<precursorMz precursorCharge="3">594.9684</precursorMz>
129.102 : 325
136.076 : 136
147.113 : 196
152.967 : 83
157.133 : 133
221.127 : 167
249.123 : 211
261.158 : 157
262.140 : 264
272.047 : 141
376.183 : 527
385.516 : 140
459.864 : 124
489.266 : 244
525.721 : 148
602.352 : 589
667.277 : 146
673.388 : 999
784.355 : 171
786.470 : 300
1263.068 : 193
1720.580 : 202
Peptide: FEQNTETFLALLNDK
Probability correct: 99%
Modified residues: none | Chemical formula: C80H123N19O27 | Calculated monoisotopic mass: 1781.8836 Da | Cleavages seen: 7 of 14 | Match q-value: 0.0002 | Protein match: Transporter substrate-binding domain-containing protein (F7218_05545, A0A0K9MTS5) | Location: 177-191 | Protein's organism: Helicobacter pylori | Observed mass: 1781.883 Da | Order not shown by the fragments: F1-F8
Peaks accounted for:
y6: 673.388
y5: 602.352
y3: 376.183
y1-H2O: 129.102
y7: 786.470
y2: 262.140
y4: 489.266
a2: 249.123
y1: 147.113
int(FL): 261.158

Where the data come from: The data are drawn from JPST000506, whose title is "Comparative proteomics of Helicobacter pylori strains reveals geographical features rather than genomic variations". Conditions of this sample: organism: Helicobacter pylori. The proteins underwent trypsin digestion.